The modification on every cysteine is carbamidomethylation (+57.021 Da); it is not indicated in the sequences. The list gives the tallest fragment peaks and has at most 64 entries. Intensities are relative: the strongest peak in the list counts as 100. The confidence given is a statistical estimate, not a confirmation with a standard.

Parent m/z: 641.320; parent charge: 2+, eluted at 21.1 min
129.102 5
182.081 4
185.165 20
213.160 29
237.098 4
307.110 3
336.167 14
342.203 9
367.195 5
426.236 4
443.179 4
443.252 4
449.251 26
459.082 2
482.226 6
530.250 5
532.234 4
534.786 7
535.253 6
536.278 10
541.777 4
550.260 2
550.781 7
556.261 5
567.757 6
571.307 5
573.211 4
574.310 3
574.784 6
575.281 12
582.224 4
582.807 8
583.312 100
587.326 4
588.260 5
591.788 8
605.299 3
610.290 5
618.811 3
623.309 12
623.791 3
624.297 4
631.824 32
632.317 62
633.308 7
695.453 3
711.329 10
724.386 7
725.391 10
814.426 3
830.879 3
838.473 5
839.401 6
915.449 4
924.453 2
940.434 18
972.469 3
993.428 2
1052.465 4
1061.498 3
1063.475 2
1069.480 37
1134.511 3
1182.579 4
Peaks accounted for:
| m/z | ion |
|---|---|
| 182.081 | y1 +Y |
| 367.195 | y3 +GK |
| 482.226 | y4 +D |
| 610.290 | y5 +Q |
| 711.329 | y6 +T |
| 839.401 | y7 +Q |
| 940.434 | y8 +T |
| 1069.480 | y9 +E |
| 535.253 | y9^2+ |
| 1182.579 | y10 +L |
| 591.788 | y10^2+ |
| 213.160 | b2 +VL |
| 342.203 | b3 +E |
| 443.252 | b4 +T |
| 571.307 | b5 +Q |
| 915.449 | b8 +TQD |
| 972.469 | b9 +G |
| 550.781 | b10^2+ +K |
| 1052.465 | y9-NH3 |
| 541.777 | b10-H2O^2+ |
| 185.165 | a2 |
| 632.317 | precursor-H2O^2+ |
Top hit: VLETQTQDGKY - 0.99
Elemental formula: C55H88N14O21
Monoisotopic mass: 1280.6248 Da
Matched intensity: 42%
Backbone bonds with an ion: 10 of 10
Residues the ladder does not order: none
Another precursor seems to contribute: DPTEIHNRGQL [z=2] - b4 443.179, b5 556.261, y5 587.326, y6 724.386

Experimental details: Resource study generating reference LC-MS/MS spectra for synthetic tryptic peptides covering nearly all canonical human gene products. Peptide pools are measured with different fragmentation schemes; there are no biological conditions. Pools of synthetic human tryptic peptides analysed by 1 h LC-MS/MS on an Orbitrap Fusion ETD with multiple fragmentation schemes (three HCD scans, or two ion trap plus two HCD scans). Recorded for this sample: run type: standard. Which fragmentation method? HCD. These are synthetic peptides, not a digest.